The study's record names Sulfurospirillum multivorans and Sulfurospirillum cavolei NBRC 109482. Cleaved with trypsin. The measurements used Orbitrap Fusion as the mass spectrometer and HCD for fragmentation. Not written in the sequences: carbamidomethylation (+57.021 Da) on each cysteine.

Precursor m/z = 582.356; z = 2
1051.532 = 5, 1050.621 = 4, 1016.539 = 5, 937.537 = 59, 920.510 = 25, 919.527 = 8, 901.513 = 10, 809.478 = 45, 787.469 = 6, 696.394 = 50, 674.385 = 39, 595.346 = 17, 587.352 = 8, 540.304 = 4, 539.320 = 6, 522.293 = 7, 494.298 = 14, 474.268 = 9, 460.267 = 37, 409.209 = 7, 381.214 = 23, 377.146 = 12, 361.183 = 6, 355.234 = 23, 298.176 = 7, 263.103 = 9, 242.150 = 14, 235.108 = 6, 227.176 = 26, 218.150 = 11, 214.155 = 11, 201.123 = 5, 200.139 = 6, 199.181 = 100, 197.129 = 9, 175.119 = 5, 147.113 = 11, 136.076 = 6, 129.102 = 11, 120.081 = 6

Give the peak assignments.
129.102 [y1-H2O]; 136.076 [immonium Y]; 147.113 [y1]; 199.181 [a2]; 200.139 [y2-H2O]; 201.123 [y2-NH3]; 214.155 [IQ-CO internal]; 218.150 [y2]; 227.176 [b2]; 235.108 [YA internal]; 242.150 [IQ internal]; 298.176 [y5++]; 355.234 [b3]; 381.214 [y3]; 460.267 [y8-H2O++]; 494.298 [y4]; 595.346 [y5]; 696.394 [y6]; 809.478 [y7]; 919.527 [y8-H2O]; 920.510 [y8-NH3]; 937.537 [y8]; 1050.621 [y9]

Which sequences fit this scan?
LIQITTLYAK (0.99)

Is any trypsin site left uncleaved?
No, none.